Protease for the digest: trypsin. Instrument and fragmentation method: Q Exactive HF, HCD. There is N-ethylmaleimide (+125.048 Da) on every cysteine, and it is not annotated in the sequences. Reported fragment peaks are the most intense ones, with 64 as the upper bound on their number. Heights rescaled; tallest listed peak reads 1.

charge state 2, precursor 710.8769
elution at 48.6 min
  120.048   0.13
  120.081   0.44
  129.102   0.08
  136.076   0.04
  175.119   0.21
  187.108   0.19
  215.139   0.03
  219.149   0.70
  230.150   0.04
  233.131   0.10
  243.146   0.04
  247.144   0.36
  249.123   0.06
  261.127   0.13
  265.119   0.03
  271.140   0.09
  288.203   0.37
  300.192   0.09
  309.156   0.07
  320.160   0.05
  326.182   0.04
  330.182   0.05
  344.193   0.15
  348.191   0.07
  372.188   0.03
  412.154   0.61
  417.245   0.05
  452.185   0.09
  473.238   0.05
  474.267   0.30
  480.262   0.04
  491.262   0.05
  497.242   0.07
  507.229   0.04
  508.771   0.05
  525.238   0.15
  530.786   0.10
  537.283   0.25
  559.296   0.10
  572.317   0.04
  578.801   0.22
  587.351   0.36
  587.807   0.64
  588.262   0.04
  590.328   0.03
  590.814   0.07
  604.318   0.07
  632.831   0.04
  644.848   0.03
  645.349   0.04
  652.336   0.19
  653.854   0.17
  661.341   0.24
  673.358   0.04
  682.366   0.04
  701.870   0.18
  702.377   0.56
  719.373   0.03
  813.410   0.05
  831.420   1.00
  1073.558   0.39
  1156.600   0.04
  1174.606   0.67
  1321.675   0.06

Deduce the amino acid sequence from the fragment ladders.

The precursor's neutral mass is 1419.739 Da, given m/z 710.8769 and charge 2+.

In the y series, reading runs from the C-terminus and begins at water plus a proton (19.018):
y1 175.119: +156.101 = R
y2 288.203: +113.084 = L/I
y3 417.245: +129.042 = E
y4 474.267: +57.022 = G
y5 587.351: +113.084 = L/I
y6 702.377: +115.026 = D
y7 831.420: +129.043 = E
y 1073.558: +242.138 = maybe E + L/I, or K + N; order not shown
y 1174.606: +101.048 = T
y 1321.675: +147.069 = F
From the end of the y ladder to the whole peptide (MH+): 99.07 = V

b ions: N-terminus first, starting mass one proton (1.007):
b2 247.144: +246.137 = maybe F + V; order not shown
b3 348.191: +101.047 = T
b 590.328: +242.137 = maybe E + L/I, or K + N; order not shown
b 719.373: +129.045 = E

These steps get as far as VFT[gap 242.137]EDLGELR, leaving the gaps open. Read L as L or I.

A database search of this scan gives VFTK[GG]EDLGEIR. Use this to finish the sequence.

Gap 242.137 -> K[GG] (242.138)
The peptide's calculated mass is 1419.736 Da.

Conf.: high, 99%
What each peak is:
| m/z | ion |
|---|---|
| 120.081 | Imm-F |
| 175.119 | y1 |
| 219.149 | a2 |
| 247.144 | b2 |
| 249.123 | internal FT |
| 288.203 | y2 |
| 326.182 | internal TK[GG]-18 |
| 330.182 | b3-18 |
| 344.193 | internal TK[GG] |
| 348.191 | b3 |
| 372.188 | internal K[GG]E |
| 417.245 | y3 |
| 473.238 | internal TK[GG]E |
| 474.267 | y4 |
| 491.262 | internal FTK[GG] |
| 537.283 | y8^2 |
| 572.317 | b4-18 |
| 578.801 | y9-18^2 |
| 587.351 | y5 |
| 587.807 | y9^2 |
| 588.262 | internal TK[GG]ED |
| 590.328 | b4 |
| 652.336 | y10-18^2 |
| 661.341 | y10^2 |
| 701.870 | precursor-18^2 |
| 702.377 | y6 |
| 719.373 | b5 |
| 813.410 | y7-18 |
| 831.420 | y7 |
| 1073.558 | y8 |
| 1156.600 | y9-18 |
| 1174.606 | y9 |
| 1321.675 | y10 |